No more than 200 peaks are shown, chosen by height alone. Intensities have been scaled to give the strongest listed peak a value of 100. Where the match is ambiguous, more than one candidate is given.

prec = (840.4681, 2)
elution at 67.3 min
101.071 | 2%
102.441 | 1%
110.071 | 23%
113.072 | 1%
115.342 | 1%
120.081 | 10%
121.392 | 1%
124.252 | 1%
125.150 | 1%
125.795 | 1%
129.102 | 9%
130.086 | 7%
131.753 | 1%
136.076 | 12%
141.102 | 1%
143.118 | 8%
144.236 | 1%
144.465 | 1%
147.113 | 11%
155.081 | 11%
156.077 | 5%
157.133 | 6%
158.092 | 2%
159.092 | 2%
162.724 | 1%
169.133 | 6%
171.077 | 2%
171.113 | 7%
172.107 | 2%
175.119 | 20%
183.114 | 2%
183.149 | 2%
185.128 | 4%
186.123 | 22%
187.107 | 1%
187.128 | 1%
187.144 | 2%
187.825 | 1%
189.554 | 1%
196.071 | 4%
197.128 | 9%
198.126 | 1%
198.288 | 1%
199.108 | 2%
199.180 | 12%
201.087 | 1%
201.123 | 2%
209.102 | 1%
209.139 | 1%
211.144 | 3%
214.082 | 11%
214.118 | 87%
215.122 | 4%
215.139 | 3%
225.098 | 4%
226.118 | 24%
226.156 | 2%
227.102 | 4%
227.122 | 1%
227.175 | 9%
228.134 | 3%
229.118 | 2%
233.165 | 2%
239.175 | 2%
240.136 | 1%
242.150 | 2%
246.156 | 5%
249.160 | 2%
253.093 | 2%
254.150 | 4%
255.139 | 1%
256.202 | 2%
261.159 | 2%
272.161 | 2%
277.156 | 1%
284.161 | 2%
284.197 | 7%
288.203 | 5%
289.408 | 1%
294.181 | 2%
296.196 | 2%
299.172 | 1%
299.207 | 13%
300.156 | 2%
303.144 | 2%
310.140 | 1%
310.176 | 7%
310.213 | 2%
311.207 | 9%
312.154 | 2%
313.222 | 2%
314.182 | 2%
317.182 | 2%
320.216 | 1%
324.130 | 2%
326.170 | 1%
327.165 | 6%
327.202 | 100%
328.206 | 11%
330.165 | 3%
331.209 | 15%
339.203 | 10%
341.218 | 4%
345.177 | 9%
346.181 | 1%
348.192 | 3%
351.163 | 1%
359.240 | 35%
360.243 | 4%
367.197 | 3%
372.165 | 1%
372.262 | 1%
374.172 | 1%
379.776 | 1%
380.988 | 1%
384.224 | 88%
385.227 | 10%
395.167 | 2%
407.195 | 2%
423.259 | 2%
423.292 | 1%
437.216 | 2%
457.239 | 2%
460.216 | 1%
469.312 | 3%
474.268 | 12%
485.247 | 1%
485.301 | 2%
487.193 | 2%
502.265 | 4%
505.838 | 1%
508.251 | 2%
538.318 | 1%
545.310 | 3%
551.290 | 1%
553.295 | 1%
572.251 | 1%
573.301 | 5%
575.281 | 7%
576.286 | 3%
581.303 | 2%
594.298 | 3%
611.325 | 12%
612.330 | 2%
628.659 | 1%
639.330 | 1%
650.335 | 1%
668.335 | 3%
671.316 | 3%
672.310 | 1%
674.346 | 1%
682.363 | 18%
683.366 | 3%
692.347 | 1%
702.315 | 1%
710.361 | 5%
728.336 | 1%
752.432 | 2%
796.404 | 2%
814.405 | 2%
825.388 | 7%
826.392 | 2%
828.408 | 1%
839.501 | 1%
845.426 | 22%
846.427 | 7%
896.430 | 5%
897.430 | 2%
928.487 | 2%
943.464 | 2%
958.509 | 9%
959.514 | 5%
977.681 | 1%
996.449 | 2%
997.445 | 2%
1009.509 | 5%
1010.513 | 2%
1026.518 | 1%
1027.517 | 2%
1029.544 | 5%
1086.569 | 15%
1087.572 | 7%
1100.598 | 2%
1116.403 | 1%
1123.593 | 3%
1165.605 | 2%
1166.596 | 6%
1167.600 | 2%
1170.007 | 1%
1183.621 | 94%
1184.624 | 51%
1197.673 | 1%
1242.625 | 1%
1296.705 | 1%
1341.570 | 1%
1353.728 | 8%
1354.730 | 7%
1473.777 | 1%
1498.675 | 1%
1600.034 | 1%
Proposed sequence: [+43.0058]-GLLGLPGALYAHDALR (confident, 99%)
Elemental formula: C76H122N22O21
Calculated monoisotopic mass: 1678.9155 Da
Error: +3.7 ppm
Matched intensity: 72%
Bonds covered: 14 of 15
Residues the ladder does not order: G1-L2
Identified fragments: 110.071 imm(H) | 136.076 imm(Y) | 143.118 int(LG-28) | 155.081 int(PG) | 157.133 int(AL-28) | 158.092 y1-17 | 171.113 int(LG) | 175.119 y1 | 183.149 int(LP-28) | 185.128 int(AL) | 186.123 a2 | 187.128 a2+i | 199.180 int(LL-28) | 209.102 int(AH) | 211.144 int(LP) | 214.118 b2 | 215.122 b2+i | 225.098 int(HD-28) | 226.118 int(PGA) | 227.122 int(PGA)+i | 227.175 int(LL) | 242.150 int(GAL) | 249.160 int(LY-28) | 253.093 int(HD) | 277.156 int(LY) | 284.197 int(LLG) | 288.203 y2 | 299.207 a3 | 300.156 int(DAL) | 324.130 int(AHD) | 327.202 b3 | 328.206 b3+i | 339.203 int(LPGA) | 348.192 int(ALY) | 359.240 y3 | 360.243 y3+i | 372.165 int(YAH) | 384.224 b4 | 385.227 b4+i | 395.167 int(AHDA) | 437.216 int(HDAL) | 457.239 y4-17 | 474.268 y4 | 485.247 int(LYAH) | 487.193 int(YAHD) | 502.265 int(PGALY) | 573.301 int(PGALYA) | 594.298 y5-17 | 611.325 y5 | 612.330 y5+i | 682.363 y6 | 683.366 y6+i | 845.426 y7 | 846.427 y7+i | 958.509 y8 | 959.514 y8+i | 1029.544 y9 | 1086.569 y10 | 1087.572 y10+i | 1165.605 y11-18 | 1166.596 y11-17 | 1167.600 y11-17+i | 1183.621 y11 | 1184.624 y11+i | 1296.705 y12 | 1353.728 y13 | 1354.730 y13+i

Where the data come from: Sample species: Homo sapiens. Sample details: clinical group: histologically normal; time: adult; material: platelets; extract: basic reversed-phase peptide fractionation; method: basic reversed-phase fractionation, LTQ Orbitrap Velos; fraction: 03. Digested with trypsin. The method of fragmentation was HCD.